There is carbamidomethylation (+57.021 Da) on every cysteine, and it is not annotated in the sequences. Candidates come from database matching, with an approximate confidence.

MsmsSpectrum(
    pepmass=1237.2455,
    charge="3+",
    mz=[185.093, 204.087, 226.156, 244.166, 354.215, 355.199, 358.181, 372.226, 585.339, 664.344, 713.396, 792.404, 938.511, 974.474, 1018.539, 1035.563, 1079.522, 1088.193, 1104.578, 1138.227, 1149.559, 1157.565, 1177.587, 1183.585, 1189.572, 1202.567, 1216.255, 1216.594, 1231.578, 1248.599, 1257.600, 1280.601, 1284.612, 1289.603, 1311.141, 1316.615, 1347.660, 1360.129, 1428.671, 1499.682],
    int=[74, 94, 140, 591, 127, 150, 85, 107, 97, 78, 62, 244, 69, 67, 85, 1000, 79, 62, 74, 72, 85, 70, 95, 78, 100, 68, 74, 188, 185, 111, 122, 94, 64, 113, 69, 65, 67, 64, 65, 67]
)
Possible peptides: unassigned
Observed mass: 3708.715 Da

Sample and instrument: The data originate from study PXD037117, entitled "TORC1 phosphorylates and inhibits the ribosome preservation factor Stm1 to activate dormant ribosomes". The study's record names Saccharomyces cerevisiae and Homo sapiens. Conditions of this sample: extract: phosphopeptides (Fe(III)-IMAC enrichment). These spectra were measured on Orbitrap Fusion Lumos.